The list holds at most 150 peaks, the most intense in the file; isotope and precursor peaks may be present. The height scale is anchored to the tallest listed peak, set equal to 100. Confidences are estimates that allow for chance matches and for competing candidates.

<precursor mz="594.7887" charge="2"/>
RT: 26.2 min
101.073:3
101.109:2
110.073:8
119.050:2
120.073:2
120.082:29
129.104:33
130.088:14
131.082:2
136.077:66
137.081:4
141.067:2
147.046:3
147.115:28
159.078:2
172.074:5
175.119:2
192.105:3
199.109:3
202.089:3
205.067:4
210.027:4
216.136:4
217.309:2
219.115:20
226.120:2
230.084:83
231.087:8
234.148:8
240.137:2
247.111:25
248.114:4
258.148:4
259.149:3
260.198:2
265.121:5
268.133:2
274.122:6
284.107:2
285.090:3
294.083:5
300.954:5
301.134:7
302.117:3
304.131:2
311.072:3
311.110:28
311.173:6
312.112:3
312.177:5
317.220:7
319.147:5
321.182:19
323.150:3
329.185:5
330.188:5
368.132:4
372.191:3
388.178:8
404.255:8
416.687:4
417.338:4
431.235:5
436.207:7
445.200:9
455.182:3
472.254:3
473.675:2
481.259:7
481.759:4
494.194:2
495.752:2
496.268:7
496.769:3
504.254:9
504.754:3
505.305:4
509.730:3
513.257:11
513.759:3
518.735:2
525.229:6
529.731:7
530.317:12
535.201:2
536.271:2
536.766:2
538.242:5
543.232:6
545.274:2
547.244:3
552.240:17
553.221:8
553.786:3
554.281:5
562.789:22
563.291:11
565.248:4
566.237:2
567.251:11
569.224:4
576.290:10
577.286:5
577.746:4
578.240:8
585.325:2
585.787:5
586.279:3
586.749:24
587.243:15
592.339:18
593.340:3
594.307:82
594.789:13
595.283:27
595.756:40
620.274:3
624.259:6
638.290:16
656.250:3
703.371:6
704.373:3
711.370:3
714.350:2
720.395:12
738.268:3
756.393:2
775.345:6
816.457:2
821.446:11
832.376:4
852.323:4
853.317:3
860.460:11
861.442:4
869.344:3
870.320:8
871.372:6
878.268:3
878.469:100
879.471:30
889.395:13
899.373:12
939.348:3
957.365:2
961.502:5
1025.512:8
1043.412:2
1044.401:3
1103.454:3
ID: YM[Oxidation]GTQSTSGLK
Match confidence: almost certain, 99%
Mods: oxidation on M2; Formula: C49H81N13O19S; Calculated monoisotopic mass: 1187.5492 Da; Matched intensity: 41%; Order not fixed by the main ion series: none
Fragment annotation:
147.12: y1
260.20: y2
317.22: y3
404.26: y4
505.31: y5
592.34: y6
720.40: y7
821.45: y8
878.47: y9
1025.51: y10
513.26: y10^2
311.11: b2
368.13: b3
129.10: y1-H2O
130.09: y1-NH3
703.37: y7-NH3
860.46: y9-H2O
861.44: y9-NH3
961.50: y10-CH4SO
481.26: y10-CH4SO^2
504.25: y10-H2O^2
247.11: b2-CH4SO
304.13: b3-CH4SO
620.27: b6-CH4SO
562.79: p-CH4SO^2
585.79: p-H2O^2
586.28: p-NH3^2
594.79: p^2
240.14: SGL-H2O internal
258.15: SGL internal
101.07: Imm-Q
101.11: Imm-K
136.08: Imm-Y
137.08: Imm-Y+i
248.11: b2-CH4SO+i
312.11: b2+i
481.76: y10-CH4SO^2+i
504.75: y10-H2O^2+i
513.76: y10^2+i
563.29: p-CH4SO^2+i
593.34: y6+i
704.37: y7-NH3+i
879.47: y9+i

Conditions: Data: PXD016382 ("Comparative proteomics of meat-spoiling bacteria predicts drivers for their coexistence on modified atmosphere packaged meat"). The sample: material: bacterial cells; medium: meat simulation medium; time: exponential growth phase. The digestion used trypsin. Tandem mass spectra were obtained on Q Exactive HF-X by means of HCD fragmentation.